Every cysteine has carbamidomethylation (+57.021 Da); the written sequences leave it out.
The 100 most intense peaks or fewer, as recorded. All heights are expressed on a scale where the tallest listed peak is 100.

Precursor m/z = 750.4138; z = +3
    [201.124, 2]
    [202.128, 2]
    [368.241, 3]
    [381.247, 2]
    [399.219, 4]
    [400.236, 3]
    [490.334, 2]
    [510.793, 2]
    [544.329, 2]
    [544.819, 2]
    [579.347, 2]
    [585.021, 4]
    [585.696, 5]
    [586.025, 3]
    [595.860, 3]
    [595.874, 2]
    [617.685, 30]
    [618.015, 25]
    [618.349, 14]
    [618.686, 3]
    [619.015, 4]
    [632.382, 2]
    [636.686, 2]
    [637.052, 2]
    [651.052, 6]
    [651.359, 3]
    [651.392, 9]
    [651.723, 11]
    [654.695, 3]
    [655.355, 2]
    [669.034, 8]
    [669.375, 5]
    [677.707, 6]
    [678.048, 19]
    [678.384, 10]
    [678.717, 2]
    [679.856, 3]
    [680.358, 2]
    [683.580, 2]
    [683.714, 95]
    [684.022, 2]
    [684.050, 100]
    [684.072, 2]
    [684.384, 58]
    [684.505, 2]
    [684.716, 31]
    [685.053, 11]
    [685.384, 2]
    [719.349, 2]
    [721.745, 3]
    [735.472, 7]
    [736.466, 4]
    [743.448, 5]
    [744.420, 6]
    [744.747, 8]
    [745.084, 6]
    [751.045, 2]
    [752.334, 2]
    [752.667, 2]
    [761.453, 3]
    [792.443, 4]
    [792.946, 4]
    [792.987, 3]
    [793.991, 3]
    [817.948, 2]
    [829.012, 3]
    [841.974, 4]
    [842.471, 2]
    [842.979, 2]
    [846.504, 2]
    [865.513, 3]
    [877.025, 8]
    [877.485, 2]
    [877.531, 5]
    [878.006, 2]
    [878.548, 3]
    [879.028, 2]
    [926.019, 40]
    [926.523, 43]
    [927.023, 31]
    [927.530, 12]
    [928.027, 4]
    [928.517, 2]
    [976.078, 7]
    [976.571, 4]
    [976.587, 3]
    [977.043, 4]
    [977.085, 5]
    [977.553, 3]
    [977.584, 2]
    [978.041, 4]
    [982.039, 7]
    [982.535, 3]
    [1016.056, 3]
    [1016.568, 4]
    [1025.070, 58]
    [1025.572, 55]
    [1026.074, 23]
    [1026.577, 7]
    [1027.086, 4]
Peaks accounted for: 735.472 [y7], 368.241 [y7^2], 595.860 [y11^2], 792.443 [y14^2], 841.974 [y15^2], 877.485 [y16^2], 926.019 [y17^2], 1025.070 [y19^2], 683.714 [y19^3], 201.124 [b2], 399.219 [b4], 1016.568 [b19^2], 846.504 [y8-H2O], 743.448 [y14-H3PO4^2], 792.987 [y15-H3PO4^2], 877.025 [y17-H3PO4^2], 976.078 [y19-H3PO4^2], 1016.056 [y19-H2O^2], 761.453 [b8-H2O], 744.420 [parent-H2O^3], 381.247 [internal PAVL], 579.347 [internal PTPAVL], 684.050 [y19^3 13C], 684.384 [y19^3 13C2], 684.716 [y19^3 13C3], 792.946 [y14^2 13C], 842.471 [y15^2 13C], 842.979 [y15^2 13C2], 877.531 [y17-H3PO4^2 13C], 926.523 [y17^2 13C], 927.023 [y17^2 13C2], 927.530 [y17^2 13C3], 976.571 [y19-H3PO4^2 13C], 976.587 [y19-H3PO4^2 13C], 977.085 [y19-H3PO4^2 13C2], 977.584 [y19-H3PO4^2 13C3], 1025.572 [y19^2 13C], 1026.074 [y19^2 13C2], 1026.577 [y19^2 13C3]
Suggested sequence: SLPTPAVLLS[Phospho]PTKEPPPLLAK
Certainty: confident, 99%
Next best: none found
Mods: phosphorylation on S10; Error: -12.8 ppm; Backbone bonds with an ion: 8 of 20; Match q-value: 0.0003; Precursor neutral mass: 2248.220 Da; Order not fixed by the main ion series: S1-L2, P3-T4, L8-S10, P11-E14, P15-L19, A20-K21

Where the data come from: The origin of the sample is Homo sapiens. The protease used was trypsin. Recorded on autoflex.